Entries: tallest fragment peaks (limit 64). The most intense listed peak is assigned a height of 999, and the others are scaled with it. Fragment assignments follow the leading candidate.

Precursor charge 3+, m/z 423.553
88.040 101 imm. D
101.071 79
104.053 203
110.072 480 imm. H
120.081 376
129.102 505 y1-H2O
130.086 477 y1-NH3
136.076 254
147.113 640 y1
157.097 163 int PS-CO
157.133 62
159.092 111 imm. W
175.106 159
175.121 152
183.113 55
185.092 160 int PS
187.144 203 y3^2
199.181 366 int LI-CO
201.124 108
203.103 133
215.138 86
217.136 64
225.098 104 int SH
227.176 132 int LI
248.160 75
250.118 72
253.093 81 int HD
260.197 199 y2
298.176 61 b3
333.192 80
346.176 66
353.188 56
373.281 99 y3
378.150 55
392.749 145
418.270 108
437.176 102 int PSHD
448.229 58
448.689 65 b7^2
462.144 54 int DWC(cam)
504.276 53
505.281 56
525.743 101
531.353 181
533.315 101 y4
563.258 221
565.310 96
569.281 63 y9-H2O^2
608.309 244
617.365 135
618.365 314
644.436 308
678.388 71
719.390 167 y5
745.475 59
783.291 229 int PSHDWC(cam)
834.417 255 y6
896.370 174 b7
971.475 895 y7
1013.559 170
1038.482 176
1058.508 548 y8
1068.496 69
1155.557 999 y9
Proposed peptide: IPSHDWC(cam)LIK (confidence 99%)
Modifications: carbamidomethylation on C7; Elemental formula: C58H89N15O15S; Calculated monoisotopic mass: 1267.6383 Da; Share of listed intensity explained: 62%; Bond coverage: 9 of 9; Protein: Allantoate amidinohydrolase (NEMVEDRAFT_v1g235970, A7SUH3); Residues: 80-89

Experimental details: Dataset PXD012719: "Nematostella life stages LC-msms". Biological source: Nematostella vectensis. The study compares proteomes, especially toxin abundances, across life stages of the sea anemone Nematostella vectensis. Unfertilized eggs (4 replicates) were re-run separately from other stages to avoid carry-over of abundant adult toxins, and one adult female sample was re-run for comparability with the earlier dataset. Digestion protease: trypsin. Instrument used: Q Exactive. The peak lists were processed by MaxQuant, which moves fragments of known charge to their 1+ m/z.